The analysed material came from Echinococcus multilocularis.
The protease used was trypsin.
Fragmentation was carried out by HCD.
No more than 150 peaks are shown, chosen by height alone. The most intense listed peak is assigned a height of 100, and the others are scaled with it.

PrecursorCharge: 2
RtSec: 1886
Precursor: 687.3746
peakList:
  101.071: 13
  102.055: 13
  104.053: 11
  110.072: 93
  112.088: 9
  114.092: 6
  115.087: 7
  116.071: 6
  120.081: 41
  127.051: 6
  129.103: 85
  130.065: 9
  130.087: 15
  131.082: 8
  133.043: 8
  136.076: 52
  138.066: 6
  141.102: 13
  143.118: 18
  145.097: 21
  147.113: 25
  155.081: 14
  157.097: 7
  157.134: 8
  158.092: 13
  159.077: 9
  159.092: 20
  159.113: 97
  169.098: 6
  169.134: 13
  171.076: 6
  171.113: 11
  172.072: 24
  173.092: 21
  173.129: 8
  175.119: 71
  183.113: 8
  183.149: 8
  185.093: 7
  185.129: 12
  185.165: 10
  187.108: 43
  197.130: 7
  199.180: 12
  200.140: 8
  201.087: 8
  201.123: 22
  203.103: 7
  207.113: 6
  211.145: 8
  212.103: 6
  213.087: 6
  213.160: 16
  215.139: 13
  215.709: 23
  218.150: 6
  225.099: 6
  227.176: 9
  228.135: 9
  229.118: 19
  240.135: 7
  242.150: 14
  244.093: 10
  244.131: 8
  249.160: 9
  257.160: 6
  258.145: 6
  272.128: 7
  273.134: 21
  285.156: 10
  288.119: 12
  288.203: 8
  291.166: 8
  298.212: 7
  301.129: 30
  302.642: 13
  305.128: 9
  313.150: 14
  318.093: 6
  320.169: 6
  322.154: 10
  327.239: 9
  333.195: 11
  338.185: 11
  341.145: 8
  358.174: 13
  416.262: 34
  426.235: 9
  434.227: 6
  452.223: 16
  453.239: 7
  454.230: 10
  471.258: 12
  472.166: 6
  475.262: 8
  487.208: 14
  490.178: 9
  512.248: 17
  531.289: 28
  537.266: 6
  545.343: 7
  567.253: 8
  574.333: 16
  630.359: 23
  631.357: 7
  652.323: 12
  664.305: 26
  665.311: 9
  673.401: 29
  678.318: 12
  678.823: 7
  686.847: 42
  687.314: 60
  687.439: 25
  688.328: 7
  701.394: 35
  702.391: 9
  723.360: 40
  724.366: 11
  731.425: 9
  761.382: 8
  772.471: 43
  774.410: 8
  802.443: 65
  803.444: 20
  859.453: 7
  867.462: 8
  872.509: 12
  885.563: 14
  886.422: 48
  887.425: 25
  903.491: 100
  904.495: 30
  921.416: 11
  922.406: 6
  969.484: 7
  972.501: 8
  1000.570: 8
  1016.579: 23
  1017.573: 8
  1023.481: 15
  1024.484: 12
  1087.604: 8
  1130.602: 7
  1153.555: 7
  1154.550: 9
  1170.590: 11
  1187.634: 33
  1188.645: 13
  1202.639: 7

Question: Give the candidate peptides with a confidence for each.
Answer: SVGNLTTAVDQLR
Probability correct: 99%
Lower-ranked matches: n/a

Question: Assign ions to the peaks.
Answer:
- y8, 903.491
- a2, 159.113
- y1, 175.119
- y7, 802.443
- b2, 187.108
- y6, 701.394
- y3, 416.262
- y11, 1187.634
- y8 iso1, 904.495
- y4, 531.289
- y5, 630.359
- y9, 1016.579
- y7 iso1, 803.444
- y1-17, 158.092
- Q immonium, 101.071
- b4, 358.174
- y11 iso1, 1188.645
- b5, 471.258
- b5-17, 454.230
- int GNL, 285.156
- y6 iso1, 702.391
- R-17 immonium, 112.088
- b3, 244.131
- y2, 288.203
- b4-17, 341.145
- y5 iso1, 631.357
- b2-18, 169.098

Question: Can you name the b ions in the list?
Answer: b2, b3, b4 and b5.

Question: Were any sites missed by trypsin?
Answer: Missed cleavages: none.

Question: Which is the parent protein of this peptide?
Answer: U3 small nucleolar RNA associated protein 18 (EmuJ_000840600, A0A068Y8E4), residues 343 to 355.